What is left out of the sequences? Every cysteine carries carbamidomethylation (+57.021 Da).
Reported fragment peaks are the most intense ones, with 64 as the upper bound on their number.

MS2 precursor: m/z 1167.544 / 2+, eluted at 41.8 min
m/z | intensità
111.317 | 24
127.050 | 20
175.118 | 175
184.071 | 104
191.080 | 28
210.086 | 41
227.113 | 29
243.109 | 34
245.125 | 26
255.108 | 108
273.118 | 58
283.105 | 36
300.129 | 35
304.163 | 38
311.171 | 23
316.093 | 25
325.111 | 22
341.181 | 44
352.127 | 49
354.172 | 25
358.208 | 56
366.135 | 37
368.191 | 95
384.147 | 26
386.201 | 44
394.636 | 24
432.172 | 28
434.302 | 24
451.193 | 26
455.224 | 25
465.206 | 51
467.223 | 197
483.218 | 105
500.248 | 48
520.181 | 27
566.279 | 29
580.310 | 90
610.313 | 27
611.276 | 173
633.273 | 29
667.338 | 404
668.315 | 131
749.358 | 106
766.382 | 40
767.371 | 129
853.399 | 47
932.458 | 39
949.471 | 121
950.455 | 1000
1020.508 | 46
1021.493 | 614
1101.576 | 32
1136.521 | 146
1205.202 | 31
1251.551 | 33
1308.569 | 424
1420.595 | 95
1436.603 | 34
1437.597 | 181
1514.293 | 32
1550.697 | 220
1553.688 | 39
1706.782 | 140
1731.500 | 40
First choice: GGSALNQGVLEGDDAPGQ(deam)SLYER (99%)
Explained intensity: 79%
Protein match: Inactive peptidyl-prolyl cis-trans isomerase FKBP6 (FKBP6, O75344)
Position in protein: 2-24
Observed mass: 2333.073 Da
What each peak is:
- y1 +R, 175.118
- y2 +E, 304.163
- y3 +Y, 467.223
- y4 +L, 580.310
- y5 +S, 667.338
- y7 +GQ(deam), 853.399
- y8 +P, 950.455
- y9 +A, 1021.493
- y10 +D, 1136.521
- y11 +D, 1251.551
- y12 +G, 1308.569
- y13 +E, 1437.597
- y14 +L, 1550.697
- y16 +GV, 1706.782
- b4, 273.118
- b5 +L, 386.201
- b6 +N, 500.248
- y8-H2O, 932.458
- y13-NH3, 1420.595
- b3-H2O, 184.071
- b4-H2O, 255.108
- b5-H2O, 368.191
- b6-NH3, 483.218
- b7-NH3, 611.276
- b9-H2O, 766.382
- b9-NH3, 767.371
- a4, 245.125
- a5, 358.208
- int. NQ, 243.109
- int. NQG, 300.129

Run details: Source species: Homo sapiens. The protein sample was treated with trypsin for digestion. Frag. method: HCD.